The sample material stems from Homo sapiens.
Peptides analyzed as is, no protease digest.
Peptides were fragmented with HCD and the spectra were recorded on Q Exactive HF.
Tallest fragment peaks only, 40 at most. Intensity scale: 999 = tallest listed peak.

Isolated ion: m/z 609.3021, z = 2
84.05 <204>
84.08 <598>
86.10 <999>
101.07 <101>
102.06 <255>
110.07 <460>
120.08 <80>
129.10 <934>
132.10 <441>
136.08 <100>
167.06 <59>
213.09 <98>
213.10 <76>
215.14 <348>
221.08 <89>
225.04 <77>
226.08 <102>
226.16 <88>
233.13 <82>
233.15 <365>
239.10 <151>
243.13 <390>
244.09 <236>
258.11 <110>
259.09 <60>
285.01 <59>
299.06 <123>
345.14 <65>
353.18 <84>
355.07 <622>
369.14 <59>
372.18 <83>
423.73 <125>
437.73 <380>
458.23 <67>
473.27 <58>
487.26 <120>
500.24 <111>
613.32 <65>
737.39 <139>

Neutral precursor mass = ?
1216.590 Da, from (m/z − 1.00728) × 2.

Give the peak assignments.
imm(E-H2O) 84.05, imm(L/I) 86.10, imm(Q) 101.07, imm(E) 102.06, y1 132.10, a2 215.14, y2 233.15, b2 243.13, internal NET 345.14, b3 372.18, y4-H2O 458.23, b4 500.24, b5 613.32

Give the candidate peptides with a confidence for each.
LEEQLENETL (99%)

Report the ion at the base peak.
The ion imm(L/I) gives the peak at m/z 86.10; it corresponds to the immonium ion of leucine or isoleucine.

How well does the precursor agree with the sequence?
Using the theoretical m/z of 609.2984, one obtains an error of +6.0 ppm.

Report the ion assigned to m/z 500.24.
At m/z 500.24: b4, corresponding to the first 4 residues (LEEQ), charge 1+.